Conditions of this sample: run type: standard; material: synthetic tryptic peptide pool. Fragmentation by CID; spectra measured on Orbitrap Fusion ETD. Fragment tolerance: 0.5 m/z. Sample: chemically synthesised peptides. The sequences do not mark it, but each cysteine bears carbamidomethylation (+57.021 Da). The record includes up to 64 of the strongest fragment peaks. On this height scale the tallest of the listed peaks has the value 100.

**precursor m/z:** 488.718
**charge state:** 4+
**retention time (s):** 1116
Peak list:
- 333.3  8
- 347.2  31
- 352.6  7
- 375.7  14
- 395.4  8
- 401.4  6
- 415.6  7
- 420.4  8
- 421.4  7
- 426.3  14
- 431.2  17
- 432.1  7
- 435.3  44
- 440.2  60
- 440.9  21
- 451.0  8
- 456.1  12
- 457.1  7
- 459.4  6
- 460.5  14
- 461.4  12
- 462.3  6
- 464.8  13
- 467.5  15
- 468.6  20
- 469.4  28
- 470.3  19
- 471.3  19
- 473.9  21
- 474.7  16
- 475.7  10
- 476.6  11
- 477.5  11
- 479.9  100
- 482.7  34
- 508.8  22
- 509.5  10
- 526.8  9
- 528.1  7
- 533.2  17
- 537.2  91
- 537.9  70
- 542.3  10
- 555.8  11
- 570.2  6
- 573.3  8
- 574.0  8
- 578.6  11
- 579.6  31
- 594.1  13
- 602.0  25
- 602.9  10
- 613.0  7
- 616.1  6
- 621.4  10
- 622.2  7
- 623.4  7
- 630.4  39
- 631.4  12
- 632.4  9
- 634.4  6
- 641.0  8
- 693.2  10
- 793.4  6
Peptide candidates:
  RCSECGEGFSQSAHLAR (fairly high)
Modified residues: only the fixed ones
Share of listed intensity explained: 32%
Bond coverage: 6 of 16
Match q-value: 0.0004
Specificity: one end was not made by the enzyme
Annotated peaks:
435.3: y8++
508.8: y9++
537.2: y10++
602.0: y11++
630.4: y12++
533.2: b4
347.2: b5++
375.7: b6++
440.2: b7++
542.3: b9++
693.2: b5 or b12++